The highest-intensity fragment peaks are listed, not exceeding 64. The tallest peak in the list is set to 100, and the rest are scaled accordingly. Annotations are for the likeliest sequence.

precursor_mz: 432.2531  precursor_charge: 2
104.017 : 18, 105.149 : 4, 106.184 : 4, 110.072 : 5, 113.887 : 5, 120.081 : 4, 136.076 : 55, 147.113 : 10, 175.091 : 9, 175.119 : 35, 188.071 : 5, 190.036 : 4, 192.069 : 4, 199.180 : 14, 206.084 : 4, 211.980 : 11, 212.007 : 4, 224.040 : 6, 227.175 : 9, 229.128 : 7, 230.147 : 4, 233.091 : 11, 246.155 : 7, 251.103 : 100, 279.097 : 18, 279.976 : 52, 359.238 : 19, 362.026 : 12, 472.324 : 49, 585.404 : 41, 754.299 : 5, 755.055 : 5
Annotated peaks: {"a2+": 251.103, "imm. Y": 136.076, "y4+": 472.324, "y5+": 585.404, "y1+": 175.119, "y3+": 359.238, "b2+": 279.097, "internal II-CO": 199.180, "internal II": 227.175, "y2+": 246.155, "y2-NH3+": 229.128}
First choice: DYIIIAR 99%
Modified residues: none; Chemical formula: C40H66N10O11; Mass error: +0.5 ppm; Share of listed intensity explained: 65%; Bond coverage: 5 of 6; Order not fixed by the main ion series: D1-Y2

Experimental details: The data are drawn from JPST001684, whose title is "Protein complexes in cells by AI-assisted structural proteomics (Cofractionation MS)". The sample comes from Bacillus subtilis subsp. subtilis str. 168. Sample details: strain: 168. Proteins were digested with trypsin. Recorded on Q Exactive.